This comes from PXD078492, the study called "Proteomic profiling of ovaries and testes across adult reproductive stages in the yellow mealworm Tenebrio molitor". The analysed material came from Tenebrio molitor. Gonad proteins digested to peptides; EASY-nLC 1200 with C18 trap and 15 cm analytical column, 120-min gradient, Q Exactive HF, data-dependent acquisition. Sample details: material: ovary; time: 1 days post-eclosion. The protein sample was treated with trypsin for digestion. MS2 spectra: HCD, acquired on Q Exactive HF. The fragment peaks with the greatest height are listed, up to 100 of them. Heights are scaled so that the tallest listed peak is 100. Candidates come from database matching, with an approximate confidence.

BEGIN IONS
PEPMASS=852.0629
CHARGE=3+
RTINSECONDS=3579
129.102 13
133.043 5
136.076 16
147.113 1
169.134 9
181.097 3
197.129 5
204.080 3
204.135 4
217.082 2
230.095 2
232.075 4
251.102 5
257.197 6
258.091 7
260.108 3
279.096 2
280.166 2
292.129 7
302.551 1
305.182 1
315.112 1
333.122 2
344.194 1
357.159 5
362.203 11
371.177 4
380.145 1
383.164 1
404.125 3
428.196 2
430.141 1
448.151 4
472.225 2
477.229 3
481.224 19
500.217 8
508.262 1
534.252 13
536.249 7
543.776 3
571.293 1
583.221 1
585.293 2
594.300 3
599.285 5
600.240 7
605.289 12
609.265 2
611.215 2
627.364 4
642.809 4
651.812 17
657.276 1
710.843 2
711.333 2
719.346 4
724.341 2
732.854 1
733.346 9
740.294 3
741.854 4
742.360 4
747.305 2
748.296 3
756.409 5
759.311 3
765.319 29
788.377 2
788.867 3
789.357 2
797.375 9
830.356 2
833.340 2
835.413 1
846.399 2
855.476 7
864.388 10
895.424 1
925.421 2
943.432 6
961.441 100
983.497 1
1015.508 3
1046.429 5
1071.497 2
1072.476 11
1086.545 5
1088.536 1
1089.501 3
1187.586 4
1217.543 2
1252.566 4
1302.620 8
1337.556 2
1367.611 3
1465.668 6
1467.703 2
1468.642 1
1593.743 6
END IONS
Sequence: KKPC(cam)LEVC(cam)ATDYQPVC(cam)AGDGTGK
P(correct): 99%
Mods: carbamidomethylation on C4, carbamidomethylation on C8 and carbamidomethylation on C16
Precursor error: +0.3 ppm
Source protein: Uncharacterized protein (GEV33_011538, A0A8J6L9Q9)
Precursor neutral mass: 2553.167 Da
Identified fragments: 129.102 (b2^2) | 133.043 (imm(C(cam))) | 136.076 (imm(Y)) | 147.113 (y1) | 169.134 (int PV-CO) | 197.129 (int PV) | 204.080 (int C(cam)A-CO) | 204.135 (y2) | 217.082 (int TD) | 230.095 (int PC(cam)-CO) | 232.075 (int C(cam)A) | 251.102 (int DY-CO) | 257.197 (b2) | 258.091 (int PC(cam)) | 260.108 (int VC(cam)) | 279.096 (int DY) | 292.129 (int YQ) | 305.182 (y3) | 315.112 (int C(cam)AT-H2O) | 333.122 (int C(cam)AT) | 344.194 (y4-H2O) | 357.159 (int PVC(cam)) | 362.203 (y4) | 371.177 (int PC(cam)L) | 380.145 (int TDY) | 383.164 (y8^2) | 404.125 (int C(cam)AGD) | 428.196 (int PVC(cam)A) | 448.151 (int C(cam)ATD) | 477.229 (y5) | 481.224 (y10^2) | 500.217 (int PC(cam)LE) | 508.262 (b8^2) | 534.252 (y6) | 536.249 (y11-H2O^2) | 543.776 (b9^2) | 585.293 (b10-H2O^2) | 594.300 (b10^2) | 599.285 (int PC(cam)LEV) | 605.289 (y7) | 627.364 (b5) | 642.809 (b11-H2O^2) | 651.812 (b11^2) | 724.341 (b12-H2O^2) | 733.346 (b12^2) | 747.305 (y8-H2O) | 748.296 (y8-NH3) | 756.409 (b6) | 765.319 (y8) | 788.377 (b13-H2O^2) | 788.867 (b13-NH3^2) | 797.375 (b13^2) | 855.476 (b7) | 864.388 (y9) | 943.432 (y10-H2O) | 961.441 (y10) | 1015.508 (b8) | 1071.497 (y11-H2O) | 1072.476 (y11-NH3) | 1086.545 (b9) | 1089.501 (y11) | 1187.586 (b10) | 1252.566 (y12) | 1302.620 (b11) | 1468.642 (y14) | 1593.743 (b13)